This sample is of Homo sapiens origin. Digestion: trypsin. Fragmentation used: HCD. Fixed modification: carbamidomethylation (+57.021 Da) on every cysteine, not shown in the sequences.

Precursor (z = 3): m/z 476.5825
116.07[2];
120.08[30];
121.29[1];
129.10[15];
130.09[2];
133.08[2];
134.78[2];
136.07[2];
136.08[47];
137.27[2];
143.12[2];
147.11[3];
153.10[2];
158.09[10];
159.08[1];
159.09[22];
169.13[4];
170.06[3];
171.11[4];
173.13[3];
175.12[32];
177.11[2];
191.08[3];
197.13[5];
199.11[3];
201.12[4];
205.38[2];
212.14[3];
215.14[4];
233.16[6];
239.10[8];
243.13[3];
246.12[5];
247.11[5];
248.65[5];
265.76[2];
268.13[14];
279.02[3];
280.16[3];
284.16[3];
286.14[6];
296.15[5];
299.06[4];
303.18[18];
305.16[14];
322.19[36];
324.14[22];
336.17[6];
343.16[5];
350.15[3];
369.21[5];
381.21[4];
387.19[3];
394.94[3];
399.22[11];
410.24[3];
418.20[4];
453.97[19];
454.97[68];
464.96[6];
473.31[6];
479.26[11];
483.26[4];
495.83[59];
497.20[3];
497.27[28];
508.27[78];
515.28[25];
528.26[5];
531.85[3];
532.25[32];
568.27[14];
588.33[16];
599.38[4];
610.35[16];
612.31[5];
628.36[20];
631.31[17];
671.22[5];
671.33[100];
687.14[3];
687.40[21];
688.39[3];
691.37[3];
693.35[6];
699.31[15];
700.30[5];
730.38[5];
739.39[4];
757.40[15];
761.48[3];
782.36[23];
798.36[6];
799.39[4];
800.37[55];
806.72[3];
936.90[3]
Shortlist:
* KTPTSIEYWFR | confident
Molecular formula: C68H98N16O18 | Theoretical neutral mass: 1426.7245 Da | Cleavages seen: 6 of 10 | Source protein: Serine/threonine-protein phosphatase 2A regulatory subunit B'' subunit beta (PPP2R3B, Q9Y5P8) | Protein positions: 388-398 | Organism: Homo sapiens
Fragment matches:
120.08: F immonium
136.08: Y immonium
158.09: y1-NH3
159.09: W immonium
171.11: int. TP-CO
173.13: int. SI-CO
175.12: y1
199.11: int. TP
201.12: int. SI
212.14: b2-H2O
215.14: int. IE-CO
243.13: int. IE
246.12: y3-NH3++
268.13: int. PTS-H2O
286.14: int. PTS
305.16: y2-NH3
322.19: y2
336.17: y4++
350.15: int. YW
387.19: int. TPTS
399.22: int. PTSI
410.24: b4-H2O
497.27: b5-H2O
508.27: y3
515.28: b5
528.26: int. PTSIE
610.35: b6-H2O
628.36: b6
671.33: y4
739.39: b7-H2O
757.40: b7
782.36: y5-H2O
800.37: y5